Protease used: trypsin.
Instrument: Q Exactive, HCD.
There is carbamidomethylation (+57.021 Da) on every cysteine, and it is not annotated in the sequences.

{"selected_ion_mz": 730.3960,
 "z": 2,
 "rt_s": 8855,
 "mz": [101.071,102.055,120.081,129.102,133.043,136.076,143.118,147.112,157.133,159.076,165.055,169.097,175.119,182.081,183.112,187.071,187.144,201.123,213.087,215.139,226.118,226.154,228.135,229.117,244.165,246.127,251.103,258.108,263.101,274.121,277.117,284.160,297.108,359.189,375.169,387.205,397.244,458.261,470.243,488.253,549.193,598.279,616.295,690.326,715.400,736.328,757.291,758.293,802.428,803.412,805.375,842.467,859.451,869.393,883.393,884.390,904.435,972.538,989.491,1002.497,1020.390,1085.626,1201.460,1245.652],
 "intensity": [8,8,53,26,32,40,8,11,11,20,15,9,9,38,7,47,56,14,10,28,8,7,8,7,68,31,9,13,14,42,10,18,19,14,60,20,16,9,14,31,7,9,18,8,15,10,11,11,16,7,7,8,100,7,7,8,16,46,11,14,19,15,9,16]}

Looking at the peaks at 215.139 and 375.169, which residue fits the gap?
Here the gap is 160.030, a match for cysteine (C) with carbamidomethylation with its residue mass of 160.031.

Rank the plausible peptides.
TICLIGSGTVVDPK
Conf.: confident

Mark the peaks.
{"y1 +K": 147.112, "y2 +P": 244.165, "y3 +D": 359.189, "y4 +V": 458.261, "y7 +GTV": 715.400, "y9 +GS": 859.451, "y10 +I": 972.538, "y11 +L": 1085.626, "y12 +C": 1245.652, "b2 +TI": 215.139, "b3 +C": 375.169, "b4 +L": 488.253, "y1-H2O": 129.102, "y2-H2O": 226.154, "b4-H2O": 470.243, "a2": 187.144, "internal-ICL": 387.205, "imm C(cam)": 133.043}

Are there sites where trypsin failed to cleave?
No missed sites.

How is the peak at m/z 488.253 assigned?
What appears at m/z 488.253 is b4, namely the first 4 residues (TICL), charge 1+.

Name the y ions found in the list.
y1, y2, y3, y4, y7, y9, y10, y11 and y12.